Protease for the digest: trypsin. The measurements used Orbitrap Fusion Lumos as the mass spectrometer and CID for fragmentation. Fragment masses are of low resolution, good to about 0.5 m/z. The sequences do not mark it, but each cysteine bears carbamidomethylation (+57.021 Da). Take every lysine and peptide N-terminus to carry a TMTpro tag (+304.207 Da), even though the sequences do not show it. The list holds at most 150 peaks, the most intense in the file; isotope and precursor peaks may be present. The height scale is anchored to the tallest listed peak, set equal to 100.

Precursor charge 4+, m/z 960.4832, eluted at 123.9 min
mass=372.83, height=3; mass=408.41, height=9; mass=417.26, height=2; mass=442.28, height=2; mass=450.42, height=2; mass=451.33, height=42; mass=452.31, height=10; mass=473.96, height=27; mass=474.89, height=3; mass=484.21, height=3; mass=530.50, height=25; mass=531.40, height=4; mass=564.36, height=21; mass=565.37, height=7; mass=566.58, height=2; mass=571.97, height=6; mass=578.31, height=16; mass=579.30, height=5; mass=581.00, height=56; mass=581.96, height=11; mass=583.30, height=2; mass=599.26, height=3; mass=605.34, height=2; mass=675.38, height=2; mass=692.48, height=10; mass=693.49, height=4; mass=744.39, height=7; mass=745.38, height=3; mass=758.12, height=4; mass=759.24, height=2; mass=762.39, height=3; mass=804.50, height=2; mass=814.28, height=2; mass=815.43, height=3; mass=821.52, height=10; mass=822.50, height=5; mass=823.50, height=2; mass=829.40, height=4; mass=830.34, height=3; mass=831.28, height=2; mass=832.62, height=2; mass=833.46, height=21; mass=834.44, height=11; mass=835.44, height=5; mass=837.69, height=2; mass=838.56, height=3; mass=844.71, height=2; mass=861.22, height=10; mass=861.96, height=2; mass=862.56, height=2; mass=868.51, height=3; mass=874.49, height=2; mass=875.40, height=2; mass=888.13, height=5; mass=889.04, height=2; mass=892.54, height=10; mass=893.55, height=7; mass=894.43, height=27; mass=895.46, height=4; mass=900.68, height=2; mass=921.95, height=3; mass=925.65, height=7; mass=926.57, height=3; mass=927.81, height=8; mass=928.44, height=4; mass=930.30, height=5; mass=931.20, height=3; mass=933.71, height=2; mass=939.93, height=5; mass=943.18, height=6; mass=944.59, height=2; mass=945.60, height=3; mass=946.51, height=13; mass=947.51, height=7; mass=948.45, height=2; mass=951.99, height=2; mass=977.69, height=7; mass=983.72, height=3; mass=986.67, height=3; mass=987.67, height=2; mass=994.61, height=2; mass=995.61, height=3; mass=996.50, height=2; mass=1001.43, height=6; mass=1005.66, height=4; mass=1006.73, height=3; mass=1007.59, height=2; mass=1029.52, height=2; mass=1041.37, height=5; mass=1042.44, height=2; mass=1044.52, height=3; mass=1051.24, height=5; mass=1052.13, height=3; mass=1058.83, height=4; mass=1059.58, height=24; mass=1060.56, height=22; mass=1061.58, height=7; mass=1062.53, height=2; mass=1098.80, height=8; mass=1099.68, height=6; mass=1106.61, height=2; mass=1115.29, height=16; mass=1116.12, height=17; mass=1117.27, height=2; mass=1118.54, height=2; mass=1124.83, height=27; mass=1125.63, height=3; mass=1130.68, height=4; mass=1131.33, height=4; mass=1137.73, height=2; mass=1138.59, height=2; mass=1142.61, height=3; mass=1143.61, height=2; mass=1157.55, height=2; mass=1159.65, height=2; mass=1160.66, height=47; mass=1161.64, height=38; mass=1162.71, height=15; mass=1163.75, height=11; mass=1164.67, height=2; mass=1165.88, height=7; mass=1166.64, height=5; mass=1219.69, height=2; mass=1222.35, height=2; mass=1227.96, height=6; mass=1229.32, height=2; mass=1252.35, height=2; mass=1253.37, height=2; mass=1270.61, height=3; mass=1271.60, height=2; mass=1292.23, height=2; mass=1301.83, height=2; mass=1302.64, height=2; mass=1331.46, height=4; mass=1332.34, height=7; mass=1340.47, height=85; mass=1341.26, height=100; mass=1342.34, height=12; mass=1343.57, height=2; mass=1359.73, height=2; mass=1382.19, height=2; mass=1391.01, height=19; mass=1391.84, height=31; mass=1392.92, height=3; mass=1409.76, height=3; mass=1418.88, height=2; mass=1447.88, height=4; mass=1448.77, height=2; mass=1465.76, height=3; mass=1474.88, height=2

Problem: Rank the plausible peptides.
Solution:
1. ASDPSALLTPQEEDCAEGDTEVDVIAEQLK	0.99

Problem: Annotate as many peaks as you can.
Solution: [(451.33, "y1"), (452.31, "y1 isotope"), (473.96, "b7++"), (530.50, "b8++"), (564.36, "y2"), (565.37, "y2 isotope"), (578.31, "b3"), (579.30, "b3 isotope"), (581.00, "b9++"), (675.38, "b4"), (692.48, "y3"), (693.49, "y3 isotope"), (744.39, "b5-H2O"), (745.38, "b5-H2O isotope"), (762.39, "b5"), (815.43, "b6-H2O"), (821.52, "y4"), (822.50, "y4 isotope"), (833.46, "b6"), (834.44, "b6 isotope"), (861.22, "y13++"), (892.54, "y5"), (893.55, "y5 isotope"), (946.51, "b7"), (947.51, "b7 isotope"), (1005.66, "y6"), (1006.73, "y6 isotope"), (1059.58, "b8"), (1098.80, "y17++"), (1142.61, "b9-H2O"), (1143.61, "b9-H2O isotope"), (1160.66, "b9"), (1161.64, "b9 isotope"), (1340.47, "y21++"), (1391.01, "y22++"), (1447.88, "y10"), (1448.77, "y10 isotope")]

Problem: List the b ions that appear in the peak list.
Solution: b3, b4, b5, b6, b7, b8 and b9.

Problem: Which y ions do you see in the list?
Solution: y1, y2, y3, y4, y5, y6, y10, y13, y17, y21 and y22.

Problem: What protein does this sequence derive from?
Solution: Dmx-like 2 (Dmxl2, F1M3W5), residues 2011 to 2040.

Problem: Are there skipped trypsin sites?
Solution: It has none.